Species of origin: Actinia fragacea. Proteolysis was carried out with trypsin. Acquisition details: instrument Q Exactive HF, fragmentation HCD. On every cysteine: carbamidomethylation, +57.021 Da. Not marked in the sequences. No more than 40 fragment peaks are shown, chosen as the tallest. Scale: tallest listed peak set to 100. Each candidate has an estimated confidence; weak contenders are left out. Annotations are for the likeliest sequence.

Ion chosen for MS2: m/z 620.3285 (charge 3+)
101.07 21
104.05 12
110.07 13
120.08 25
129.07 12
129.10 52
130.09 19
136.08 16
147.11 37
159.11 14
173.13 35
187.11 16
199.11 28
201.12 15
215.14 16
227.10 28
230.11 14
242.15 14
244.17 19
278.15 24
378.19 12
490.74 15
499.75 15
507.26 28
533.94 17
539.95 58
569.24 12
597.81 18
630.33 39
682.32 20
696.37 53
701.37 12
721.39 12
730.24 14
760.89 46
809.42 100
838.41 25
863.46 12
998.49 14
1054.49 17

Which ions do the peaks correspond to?
ion	m/z
y1 +K	147.11
y2 +M	278.15
y4 +TQ	507.26
y6 +TI	721.39
y8 +AA	863.46
y13++	696.37
y14++ +E	760.89
y15++ +P	809.42
y15+++	539.95
b2 +AG	129.07
b3 +I	242.15
y1-H2O	129.10
y1-NH3	130.09
a2	101.07
internal PE-CO	199.11
internal TI	215.14
internal PE	227.10
internal TQ	230.11
M immonium	104.05

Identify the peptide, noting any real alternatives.
#1 AGIPETGRVDAATITQMK (confidence 0.99)